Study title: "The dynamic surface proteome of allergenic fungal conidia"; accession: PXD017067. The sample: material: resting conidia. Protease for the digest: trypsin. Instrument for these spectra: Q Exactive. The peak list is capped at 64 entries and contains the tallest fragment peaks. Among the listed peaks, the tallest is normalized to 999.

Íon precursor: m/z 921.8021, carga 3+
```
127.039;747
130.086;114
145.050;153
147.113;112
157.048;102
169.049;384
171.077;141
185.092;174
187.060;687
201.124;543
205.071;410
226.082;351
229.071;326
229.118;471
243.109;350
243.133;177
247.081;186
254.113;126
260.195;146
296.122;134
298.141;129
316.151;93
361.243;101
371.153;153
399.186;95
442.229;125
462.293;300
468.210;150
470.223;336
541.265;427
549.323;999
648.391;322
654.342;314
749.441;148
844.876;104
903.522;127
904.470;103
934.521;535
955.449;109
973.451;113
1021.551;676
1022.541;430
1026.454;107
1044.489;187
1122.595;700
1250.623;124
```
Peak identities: 147.113 [y1 +K]; 260.195 [y2 +L]; 361.243 [y3 +T]; 462.293 [y4 +T]; 549.323 [y5 +S]; 648.391 [y6 +V]; 749.441 [y7 +T]; 934.521 [y9 +GQ]; 1021.551 [y10 +S]; 1122.595 [y11 +T]; 229.118 [b2 +VE]; 316.151 [b3 +S]; 973.451 [b10]; 1044.489 [b11 +A]; 130.086 [y1-NH3]; 298.141 [b3-H2O]; 399.186 [b4-H2O]; 955.449 [b10-H2O]; 201.124 [a2]; 185.092 [int. SP]; 243.109 [int. NQ]; 243.133 [int. IE]; 371.153 [int. PSEG]; 470.223 [int. PSEGV]; 541.265 [int. PSEGVA]
Best match: VESTSPSEGVAIIENQTSGQTVSTTLK
ID confidence: 0.99
PTMs: none
Elemental formula: C115H195N31O47
Calculated monoisotopic mass: 2762.3822 Da
Precursor mass error: +0.8 ppm
Matched intensity: 58%
Bonds covered: 14 of 26
Protein: Aspergillopepsin, putaitve (AFUA_7G01200, Q4WAG2)
Location: 168-194
Precursor neutral mass: 2762.384 Da
Order taken from the database: V1-E2, T4-V10, I12-Q16, G19-Q20